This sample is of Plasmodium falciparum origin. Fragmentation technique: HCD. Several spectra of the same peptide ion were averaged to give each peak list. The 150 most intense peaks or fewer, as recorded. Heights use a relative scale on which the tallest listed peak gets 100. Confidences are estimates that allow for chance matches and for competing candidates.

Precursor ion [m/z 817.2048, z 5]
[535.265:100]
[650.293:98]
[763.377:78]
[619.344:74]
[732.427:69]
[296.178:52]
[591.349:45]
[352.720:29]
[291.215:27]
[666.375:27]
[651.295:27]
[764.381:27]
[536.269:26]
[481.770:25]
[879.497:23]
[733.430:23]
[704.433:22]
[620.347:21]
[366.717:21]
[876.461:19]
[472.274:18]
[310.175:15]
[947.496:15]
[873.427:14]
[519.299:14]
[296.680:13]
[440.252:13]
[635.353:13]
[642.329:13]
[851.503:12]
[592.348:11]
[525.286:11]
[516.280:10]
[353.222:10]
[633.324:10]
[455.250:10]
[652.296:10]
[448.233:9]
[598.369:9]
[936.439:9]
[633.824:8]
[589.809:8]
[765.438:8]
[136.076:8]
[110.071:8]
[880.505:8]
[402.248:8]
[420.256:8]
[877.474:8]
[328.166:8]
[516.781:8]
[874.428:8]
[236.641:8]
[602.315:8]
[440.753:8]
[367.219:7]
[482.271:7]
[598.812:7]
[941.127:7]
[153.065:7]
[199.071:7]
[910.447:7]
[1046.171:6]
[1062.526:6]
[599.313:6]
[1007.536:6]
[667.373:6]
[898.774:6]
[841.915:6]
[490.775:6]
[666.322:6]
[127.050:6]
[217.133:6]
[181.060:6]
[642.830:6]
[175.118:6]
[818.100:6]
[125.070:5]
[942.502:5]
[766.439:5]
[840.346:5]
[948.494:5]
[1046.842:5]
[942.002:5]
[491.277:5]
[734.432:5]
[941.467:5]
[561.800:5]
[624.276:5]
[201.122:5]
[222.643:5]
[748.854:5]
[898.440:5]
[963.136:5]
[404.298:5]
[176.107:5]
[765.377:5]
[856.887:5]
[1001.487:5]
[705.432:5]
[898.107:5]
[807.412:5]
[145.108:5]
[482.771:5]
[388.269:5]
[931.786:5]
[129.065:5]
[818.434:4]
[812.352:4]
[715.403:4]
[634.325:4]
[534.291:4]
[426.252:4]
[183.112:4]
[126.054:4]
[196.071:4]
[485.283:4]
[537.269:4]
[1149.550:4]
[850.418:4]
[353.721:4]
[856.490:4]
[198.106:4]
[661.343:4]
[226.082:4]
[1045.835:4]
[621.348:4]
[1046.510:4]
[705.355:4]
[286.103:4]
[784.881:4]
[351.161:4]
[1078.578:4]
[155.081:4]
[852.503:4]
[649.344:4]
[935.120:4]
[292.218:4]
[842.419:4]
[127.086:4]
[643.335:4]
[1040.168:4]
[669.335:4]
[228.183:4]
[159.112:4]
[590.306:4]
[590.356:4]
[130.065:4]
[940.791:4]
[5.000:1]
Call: (+144.10)-RGNFLFTSESVNEGHPDK(+144.10)IC(+57.02)DQISDAILDSC(+57.02)LR
Match confidence: firm, 99%
Calculated mass: 4080.9877 Da
Intensity explained: 70%
Cleavages seen: 21 of 32
Assignments: immonium H = 110.07, intact tag = 145.11, y1 = 175.12, int IS-H2O = 183.11, int IS = 201.12, b3²⁺ = 236.64, b4²⁺ = 310.18, b5²⁺ = 366.72, b5²⁺ iso1 = 367.22, b6²⁺ = 440.25, b6²⁺ iso1 = 440.75, y3 = 448.23, b3-NH3 = 455.25, b3 = 472.27, b7-H2O²⁺ = 481.77, b7-H2O²⁺ iso1 = 482.27, b7-H2O²⁺ iso2 = 482.77, int PDK(+144.10) = 485.28, b7²⁺ = 490.78, b7²⁺ iso1 = 491.28, b8-H2O²⁺ = 525.29, b8²⁺ = 534.29, y4 = 535.27, y4 iso1 = 536.27, y4 iso2 = 537.27, b9-H2O²⁺ = 589.81, b9-H2O²⁺ iso1 = 590.31, a4 = 591.35, a4 iso1 = 592.35, int PDK(+144.10)I = 598.37, b9²⁺ = 598.81, b9²⁺ iso1 = 599.31, b4-NH3 = 602.32, b4 = 619.34, b4 iso1 = 620.35, b4 iso2 = 621.35, b10-H2O²⁺ = 633.32, b10-H2O²⁺ iso1 = 633.82, b10-H2O²⁺ iso2 = 634.33, b10²⁺ = 642.33, b10²⁺ iso1 = 642.83, b10²⁺ iso2 = 643.34, y5 = 650.29, y5 iso1 = 651.30, y5 iso2 = 652.30, int DK(+144.10)IC(+57.02) = 661.34, a5 = 704.43, a5 iso1 = 705.43, b5-NH3 = 715.40, b5 = 732.43, b5 iso1 = 733.43, b5 iso2 = 734.43, y6 = 763.38, y6 iso1 = 764.38, y6 iso2 = 765.38, b14²⁺ = 841.92, b14²⁺ iso1 = 842.42, a6 = 851.50, a6 iso1 = 852.50, int PDK(+144.10)IC(+57.02)D = 873.43, int PDK(+144.10)IC(+57.02)D iso1 = 874.43, y7 = 876.46, y7 iso1 = 877.47, b6 = 879.50, b6 iso1 = 880.51, b21³⁺ = 898.11, b21³⁺ iso1 = 898.44, b21³⁺ iso2 = 898.77, b15²⁺ = 910.45, b22³⁺ = 940.79, b22³⁺ iso1 = 941.13, b22³⁺ iso2 = 941.47, y8 = 947.50, y8 iso1 = 948.49, b25³⁺ = 1045.84, b25³⁺ iso1 = 1046.17, b25³⁺ iso2 = 1046.51, b25³⁺ iso3 = 1046.84, y9 = 1062.53, y10 = 1149.55